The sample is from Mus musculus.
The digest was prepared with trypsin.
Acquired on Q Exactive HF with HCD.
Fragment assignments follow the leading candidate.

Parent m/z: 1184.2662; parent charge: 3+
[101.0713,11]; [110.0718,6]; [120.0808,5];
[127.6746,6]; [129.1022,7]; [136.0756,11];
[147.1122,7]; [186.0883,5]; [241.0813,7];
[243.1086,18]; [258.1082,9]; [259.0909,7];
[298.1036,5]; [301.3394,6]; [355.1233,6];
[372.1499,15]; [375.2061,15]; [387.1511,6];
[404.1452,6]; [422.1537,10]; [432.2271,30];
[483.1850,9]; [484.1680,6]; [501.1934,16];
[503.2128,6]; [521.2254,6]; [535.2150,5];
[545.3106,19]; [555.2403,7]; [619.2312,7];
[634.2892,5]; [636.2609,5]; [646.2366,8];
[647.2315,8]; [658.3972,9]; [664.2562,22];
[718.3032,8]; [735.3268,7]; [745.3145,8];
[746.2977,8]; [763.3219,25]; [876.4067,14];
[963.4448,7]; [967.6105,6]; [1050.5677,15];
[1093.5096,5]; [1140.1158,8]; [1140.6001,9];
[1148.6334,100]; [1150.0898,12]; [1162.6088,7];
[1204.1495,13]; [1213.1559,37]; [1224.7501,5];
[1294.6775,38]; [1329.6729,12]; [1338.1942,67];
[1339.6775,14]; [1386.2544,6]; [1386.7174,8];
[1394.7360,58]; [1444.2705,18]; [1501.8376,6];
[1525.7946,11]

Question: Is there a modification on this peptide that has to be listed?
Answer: No reportable modification.

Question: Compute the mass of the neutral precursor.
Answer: 3549.777 Da; that is (m/z − 1.00728) times 3.

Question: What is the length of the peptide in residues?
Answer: It contains 31 residues.

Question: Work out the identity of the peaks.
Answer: 101.07 (immonium Q), 129.10 (y1-H2O), 136.08 (immonium Y), 147.11 (y1), 186.09 (int(GQ)), 241.08 (int(EE-H2O)), 243.11 (b3), 258.11 (int(QE)), 259.09 (int(EE)), 355.12 (b4-NH3), 372.15 (b4), 375.21 (y3), 387.15 (int(QEE)), 404.15 (int(EEY-H2O)), 422.15 (int(EEY)), 432.23 (y4), 483.19 (b5-H2O), 484.17 (b5-NH3), 501.19 (b5), 521.23 (int(EEYV)), 545.31 (y5), 636.26 (a6), 646.24 (b6-H2O), 647.23 (b6-NH3), 658.40 (y6), 664.26 (b6), 735.33 (a7), 745.31 (b7-H2O), 746.30 (b7-NH3), 763.32 (b7), 876.41 (b8), 963.44 (b9), 967.61 (y9), 1050.57 (y18(2+)), 1140.12 (y20-NH3(2+)), 1148.63 (y20(2+)), 1204.15 (y21-H2O(2+)), 1213.16 (y21(2+)), 1224.75 (y11), 1294.68 (y22(2+)), 1329.67 (y23-NH3(2+)), 1338.19 (y23(2+)), 1394.74 (y24(2+)), 1444.27 (y25(2+)), 1501.84 (y13), 1525.79 (y26(2+))

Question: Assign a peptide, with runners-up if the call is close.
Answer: GGQEEYVLSYEPVNQQEVNYTRPVIILGPMK
P(correct): 0.99
Could also be: -

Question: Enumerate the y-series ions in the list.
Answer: y1, y3, y4, y5, y6, y9, y11, y13, y18, y20, y21, y22, y23, y24, y25 and y26.

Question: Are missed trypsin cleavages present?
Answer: It has none.